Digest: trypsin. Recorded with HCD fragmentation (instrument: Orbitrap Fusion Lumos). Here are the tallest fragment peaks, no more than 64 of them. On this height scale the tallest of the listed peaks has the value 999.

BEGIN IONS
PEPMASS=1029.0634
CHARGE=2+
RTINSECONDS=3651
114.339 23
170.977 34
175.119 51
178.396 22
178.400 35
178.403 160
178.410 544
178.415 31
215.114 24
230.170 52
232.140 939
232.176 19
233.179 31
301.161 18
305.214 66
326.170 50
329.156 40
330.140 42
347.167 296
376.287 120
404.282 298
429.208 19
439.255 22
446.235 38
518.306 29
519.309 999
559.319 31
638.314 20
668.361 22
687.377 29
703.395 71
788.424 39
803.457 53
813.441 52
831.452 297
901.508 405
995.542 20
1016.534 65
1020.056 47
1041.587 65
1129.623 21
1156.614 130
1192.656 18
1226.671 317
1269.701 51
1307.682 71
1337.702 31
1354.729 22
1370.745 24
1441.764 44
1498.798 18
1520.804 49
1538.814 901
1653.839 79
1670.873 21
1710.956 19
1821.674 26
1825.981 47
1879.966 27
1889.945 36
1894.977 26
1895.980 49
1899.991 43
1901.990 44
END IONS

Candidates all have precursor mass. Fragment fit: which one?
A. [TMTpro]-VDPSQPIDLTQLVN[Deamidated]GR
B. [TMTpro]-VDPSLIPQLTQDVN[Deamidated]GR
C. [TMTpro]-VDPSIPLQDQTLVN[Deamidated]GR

The peptide is [TMTpro]-VDPSQPIDLTQLVN[Deamidated]GR (A). b and y ions that find a matching peak: 26 for A, 13 for B and 17 for C.

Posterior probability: 99%
Peaks accounted for:
| m/z | ion |
|---|---|
| 175.119 | y1 |
| 215.114 | y2-17 |
| 232.140 | y2 |
| 305.214 | tag ion |
| 326.170 | int. PID |
| 329.156 | y3-18 |
| 330.140 | y3-17 |
| 347.167 | y3 |
| 376.287 | a1 |
| 404.282 | b1 |
| 429.208 | y4-17 |
| 439.255 | int. PIDL |
| 446.235 | y4 |
| 519.309 | b2 |
| 559.319 | y5 |
| 638.314 | int. PSQPID |
| 668.361 | int. PIDLTQ |
| 687.377 | y6 |
| 703.395 | b4 |
| 788.424 | y7 |
| 803.457 | a5 |
| 813.441 | b5-18 |
| 831.452 | b5 |
| 901.508 | y8 |
| 1016.534 | y9 |
| 1020.056 | precursor-18^2+ |
| 1041.587 | b7 |
| 1129.623 | y10 |
| 1156.614 | b8 |
| 1226.671 | y11 |
| 1269.701 | b9 |
| 1337.702 | y12-17 |
| 1354.729 | y12 |
| 1370.745 | b10 |
| 1441.764 | y13 |
| 1498.798 | b11 |
| 1520.804 | y14-18 |
| 1538.814 | y14 |
| 1653.839 | y15 |
| 1710.956 | b13 |
| 1825.981 | b14 |